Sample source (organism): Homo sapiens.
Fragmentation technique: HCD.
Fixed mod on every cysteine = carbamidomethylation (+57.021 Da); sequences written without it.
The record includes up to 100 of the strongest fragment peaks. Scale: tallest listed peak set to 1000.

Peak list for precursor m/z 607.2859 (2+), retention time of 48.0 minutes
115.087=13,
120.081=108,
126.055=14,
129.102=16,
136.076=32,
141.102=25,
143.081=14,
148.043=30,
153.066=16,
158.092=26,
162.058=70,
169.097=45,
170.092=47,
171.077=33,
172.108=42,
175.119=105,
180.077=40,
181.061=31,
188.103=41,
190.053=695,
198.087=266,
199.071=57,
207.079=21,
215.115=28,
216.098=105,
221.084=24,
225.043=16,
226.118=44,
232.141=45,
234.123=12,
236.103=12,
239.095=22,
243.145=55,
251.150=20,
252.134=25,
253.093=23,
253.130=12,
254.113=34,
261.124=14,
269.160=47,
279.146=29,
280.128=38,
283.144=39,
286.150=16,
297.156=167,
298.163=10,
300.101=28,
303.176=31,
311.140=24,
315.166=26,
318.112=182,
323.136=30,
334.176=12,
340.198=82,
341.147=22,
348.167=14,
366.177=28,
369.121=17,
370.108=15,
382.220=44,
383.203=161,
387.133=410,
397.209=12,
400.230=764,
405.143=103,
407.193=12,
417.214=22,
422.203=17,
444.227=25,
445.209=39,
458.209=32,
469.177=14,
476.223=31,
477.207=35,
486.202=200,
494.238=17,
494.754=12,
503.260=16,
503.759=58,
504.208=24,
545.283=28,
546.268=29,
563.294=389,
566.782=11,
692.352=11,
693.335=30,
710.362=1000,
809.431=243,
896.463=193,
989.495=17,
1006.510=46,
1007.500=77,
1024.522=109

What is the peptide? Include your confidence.
[Acetyl]-M[Oxidation]QSVFYPAGR
ID confidence: confident, 99%

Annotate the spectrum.
* 120.081 = imm. F
* 136.076 = imm. Y
* 141.102 = int PA-28
* 158.092 = y1-17
* 162.058 = a1
* 169.097 = int PA
* 175.119 = y1
* 188.103 = int QS-28
* 190.053 = b1
* 198.087 = int QS-18
* 215.115 = y2-17
* 216.098 = int QS
* 226.118 = int PAG
* 232.141 = y2
* 254.113 = b2-64
* 261.124 = int YP
* 283.144 = int FY-28
* 286.150 = y3-17
* 297.156 = int QSV-18
* 300.101 = b2-18
* 303.176 = y3
* 311.140 = int FY
* 315.166 = int QSV
* 318.112 = b2
* 334.176 = int SVF
* 341.147 = b3-64
* 382.220 = y4-18
* 383.203 = y4-17
* 387.133 = b3-18
* 400.230 = y4
* 405.143 = b3
* 486.202 = b4-18
* 503.759 = y9-18^2
* 504.208 = b4
* 546.268 = y5-17
* 563.294 = y5
* 693.335 = y6-17
* 710.362 = y6
* 809.431 = y7
* 896.463 = y8
* 1006.510 = y9-18
* 1007.500 = y9-17
* 1024.522 = y9